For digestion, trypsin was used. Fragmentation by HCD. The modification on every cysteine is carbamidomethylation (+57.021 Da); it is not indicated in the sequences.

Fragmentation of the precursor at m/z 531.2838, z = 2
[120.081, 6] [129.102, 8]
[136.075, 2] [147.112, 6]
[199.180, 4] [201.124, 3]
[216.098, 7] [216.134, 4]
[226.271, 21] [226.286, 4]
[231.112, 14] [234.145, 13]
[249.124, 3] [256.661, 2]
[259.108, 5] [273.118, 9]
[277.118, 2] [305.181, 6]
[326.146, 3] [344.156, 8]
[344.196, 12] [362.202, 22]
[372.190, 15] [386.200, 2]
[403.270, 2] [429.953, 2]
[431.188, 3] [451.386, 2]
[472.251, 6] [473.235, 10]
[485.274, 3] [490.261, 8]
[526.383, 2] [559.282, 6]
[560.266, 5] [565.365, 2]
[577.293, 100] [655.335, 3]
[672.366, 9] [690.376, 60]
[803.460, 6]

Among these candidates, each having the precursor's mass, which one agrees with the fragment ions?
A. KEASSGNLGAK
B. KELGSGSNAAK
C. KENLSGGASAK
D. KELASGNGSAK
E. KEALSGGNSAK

Option C, KENLSGGASAK. b and y ions with a match: 2 for A, 2 for B, 7 for C, 3 for D and 2 for E.

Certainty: 0.98
Ion assignments: 129.102 (y1-H2O+) | 147.112 (y1+) | 201.124 (y2-NH3+) | 216.098 (internal GAS) | 273.118 (internal SGGA) | 305.181 (y3+) | 344.196 (a3+) | 372.190 (b3+) | 472.251 (y6-H2O+) | 473.235 (y6-NH3+) | 485.274 (b4+) | 490.261 (y6+) | 559.282 (y7-H2O+) | 560.266 (y7-NH3+) | 577.293 (y7+) | 672.366 (y8-H2O+) | 690.376 (y8+)